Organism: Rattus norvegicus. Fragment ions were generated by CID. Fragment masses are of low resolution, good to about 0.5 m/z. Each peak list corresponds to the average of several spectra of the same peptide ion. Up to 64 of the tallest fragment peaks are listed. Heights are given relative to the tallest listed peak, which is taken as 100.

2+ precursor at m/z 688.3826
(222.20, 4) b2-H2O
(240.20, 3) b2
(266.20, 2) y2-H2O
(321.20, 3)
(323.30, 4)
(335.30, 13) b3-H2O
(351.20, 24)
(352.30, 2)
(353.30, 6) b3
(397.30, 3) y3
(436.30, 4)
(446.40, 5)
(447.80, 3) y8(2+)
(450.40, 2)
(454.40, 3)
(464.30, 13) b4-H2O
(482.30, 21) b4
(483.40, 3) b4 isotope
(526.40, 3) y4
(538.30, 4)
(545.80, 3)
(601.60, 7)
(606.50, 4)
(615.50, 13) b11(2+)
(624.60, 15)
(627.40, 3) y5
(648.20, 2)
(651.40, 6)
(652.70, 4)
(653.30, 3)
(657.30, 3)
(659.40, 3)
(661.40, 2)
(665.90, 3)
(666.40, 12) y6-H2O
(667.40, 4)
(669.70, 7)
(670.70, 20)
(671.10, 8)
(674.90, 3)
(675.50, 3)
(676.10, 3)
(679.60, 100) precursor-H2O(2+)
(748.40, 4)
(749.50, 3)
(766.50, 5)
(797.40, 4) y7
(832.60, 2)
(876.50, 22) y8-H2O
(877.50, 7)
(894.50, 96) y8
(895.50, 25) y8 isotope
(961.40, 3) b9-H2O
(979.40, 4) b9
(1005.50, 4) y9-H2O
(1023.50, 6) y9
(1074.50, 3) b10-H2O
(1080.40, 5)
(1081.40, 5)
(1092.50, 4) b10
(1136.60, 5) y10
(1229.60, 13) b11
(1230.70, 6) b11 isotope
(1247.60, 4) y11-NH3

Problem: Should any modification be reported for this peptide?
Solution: Yes, the peptide carries cyclisation to pyroglutamate on Q1.

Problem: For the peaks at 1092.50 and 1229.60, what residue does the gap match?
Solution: The spacing comes out at 137.10. That corresponds to histidine (H), residue mass 137.06.

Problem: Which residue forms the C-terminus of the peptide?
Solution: K, that is, lysine.

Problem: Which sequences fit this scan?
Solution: Q[Gln->pyro-Glu]KLEPLGTELHK
Reliability: very strong

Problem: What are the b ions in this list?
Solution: b2, b3, b4, b9, b10 and b11.

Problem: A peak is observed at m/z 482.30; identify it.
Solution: The m/z 482.30 peak is b4, meaning the first 4 residues (QKLE), charge 1+.

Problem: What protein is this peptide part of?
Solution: Apolipoprotein A-I (Apoa1, P04639), residues 140 to 151.

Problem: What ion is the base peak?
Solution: What appears at m/z 679.60 is precursor-H2O(2+), namely the whole peptide after loss of water.